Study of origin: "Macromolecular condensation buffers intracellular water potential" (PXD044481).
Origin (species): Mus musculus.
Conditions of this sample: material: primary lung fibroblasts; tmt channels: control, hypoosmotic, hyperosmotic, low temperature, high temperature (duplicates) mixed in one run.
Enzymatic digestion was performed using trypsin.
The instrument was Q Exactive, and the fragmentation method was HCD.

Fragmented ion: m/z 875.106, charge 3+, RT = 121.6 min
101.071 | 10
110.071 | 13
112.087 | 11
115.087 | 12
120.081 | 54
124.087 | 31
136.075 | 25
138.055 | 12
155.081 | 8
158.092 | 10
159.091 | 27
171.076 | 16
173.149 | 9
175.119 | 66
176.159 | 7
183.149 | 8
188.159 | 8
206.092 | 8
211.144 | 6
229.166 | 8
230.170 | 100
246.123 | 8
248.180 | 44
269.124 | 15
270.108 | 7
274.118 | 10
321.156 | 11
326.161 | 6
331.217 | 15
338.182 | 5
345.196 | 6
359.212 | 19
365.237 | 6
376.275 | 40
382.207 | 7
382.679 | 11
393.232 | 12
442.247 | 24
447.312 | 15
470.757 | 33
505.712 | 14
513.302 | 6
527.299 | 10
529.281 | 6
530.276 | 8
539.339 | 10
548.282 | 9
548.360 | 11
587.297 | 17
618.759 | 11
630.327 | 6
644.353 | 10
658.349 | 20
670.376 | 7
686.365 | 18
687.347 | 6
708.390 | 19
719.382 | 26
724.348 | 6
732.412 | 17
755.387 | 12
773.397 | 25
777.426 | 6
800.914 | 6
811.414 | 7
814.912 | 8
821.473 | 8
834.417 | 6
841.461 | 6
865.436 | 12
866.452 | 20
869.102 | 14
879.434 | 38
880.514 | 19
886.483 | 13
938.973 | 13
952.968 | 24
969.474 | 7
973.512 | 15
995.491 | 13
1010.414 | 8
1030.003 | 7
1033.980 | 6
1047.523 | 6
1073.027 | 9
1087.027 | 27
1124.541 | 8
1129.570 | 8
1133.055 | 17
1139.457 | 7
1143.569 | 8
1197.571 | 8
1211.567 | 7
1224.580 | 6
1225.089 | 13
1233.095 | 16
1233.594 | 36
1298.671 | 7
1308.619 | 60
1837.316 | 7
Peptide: [TMT6plex]-EGNGVSISWRPSEEFPGNLYR
Posterior probability: 0.99
Could also be: none
Modifications: a TMT 6/10/11-plex tag on the N-terminus | Chemical formula: C114[13C]4H176N31[15N]O36 | Bonds covered: 17 of 20
Matched peaks:
* 175.119 = y1
* 338.182 = y2
* 719.382 = y6
* 866.452 = y7
* 995.491 = y8
* 1124.541 = y9
* 1211.567 = y10
* 1308.619 = y11
* 969.474 = y16++
* 1047.523 = y18++
* 1133.055 = y20++
* 359.212 = b1
* 530.276 = b3
* 587.297 = b4
* 686.365 = b5
* 773.397 = b6
* 886.483 = b7
* 973.512 = b8
* 658.349 = b10++
* 814.912 = b13++
* 879.434 = b14++
* 952.968 = b15++
* 1030.003 = b17++
* 1087.027 = b18++
* 1143.569 = b19++
* 158.092 = y1-NH3
* 321.156 = y2-NH3
* 548.282 = y4-NH3
* 724.348 = y12-NH3++
* 755.387 = b6-H2O
* 1298.671 = b10-NH3
* 331.217 = a1
* 869.102 = precursor-H2O+++
* 155.081 = PG internal
* 246.123 = SW-CO internal
* 269.124 = PGN internal
* 274.118 = SW internal
* 382.207 = PGNL internal
* 112.087 = Imm-R-NH3
* 120.081 = Imm-F
* 136.075 = Imm-Y
* 159.091 = Imm-W
* 230.170 = intact tag